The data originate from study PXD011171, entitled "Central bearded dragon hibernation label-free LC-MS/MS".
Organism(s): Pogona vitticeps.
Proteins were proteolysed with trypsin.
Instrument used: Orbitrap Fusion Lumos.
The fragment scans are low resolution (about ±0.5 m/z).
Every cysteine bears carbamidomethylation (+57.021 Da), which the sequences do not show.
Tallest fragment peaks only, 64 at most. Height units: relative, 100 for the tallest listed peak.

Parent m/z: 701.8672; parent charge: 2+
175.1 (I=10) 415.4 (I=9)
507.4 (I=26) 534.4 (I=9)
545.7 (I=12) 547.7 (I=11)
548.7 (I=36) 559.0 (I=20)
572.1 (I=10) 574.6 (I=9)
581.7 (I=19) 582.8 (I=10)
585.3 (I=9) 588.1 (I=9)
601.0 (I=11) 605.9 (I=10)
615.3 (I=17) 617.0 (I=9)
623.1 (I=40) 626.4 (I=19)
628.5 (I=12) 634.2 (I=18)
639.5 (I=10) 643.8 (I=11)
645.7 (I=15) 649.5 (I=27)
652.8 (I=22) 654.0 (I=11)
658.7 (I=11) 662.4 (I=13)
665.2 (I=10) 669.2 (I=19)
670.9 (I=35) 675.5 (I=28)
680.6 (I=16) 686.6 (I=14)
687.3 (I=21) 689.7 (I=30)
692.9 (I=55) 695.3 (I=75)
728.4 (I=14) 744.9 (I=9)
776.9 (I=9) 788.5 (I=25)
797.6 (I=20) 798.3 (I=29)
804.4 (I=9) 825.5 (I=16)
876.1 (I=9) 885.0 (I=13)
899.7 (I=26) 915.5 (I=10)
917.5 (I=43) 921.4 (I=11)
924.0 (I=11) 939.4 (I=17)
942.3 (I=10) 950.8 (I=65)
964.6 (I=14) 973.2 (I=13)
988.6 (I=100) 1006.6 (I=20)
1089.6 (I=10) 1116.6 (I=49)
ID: SAKKAELEENQR
P(correct): 0.99
Formula: C57H99N19O22
Calculated mass: 1401.7212 Da
Mass error: -1.0 ppm
Bond coverage: 7 of 11
From protein: DNA helicase (ATRX, A0A6J0T1R6)
Location: 1291-1302
Taxon: Pogona vitticeps
Observed mass: 1401.720 Da
Annotation:
175.1 y1
415.4 b4
559.0 y9^2+
623.1 y10^2+
675.5 y5
692.9 precursor-18^2+
728.4 b7
788.5 y6
917.5 y7
988.6 y8
1116.6 y9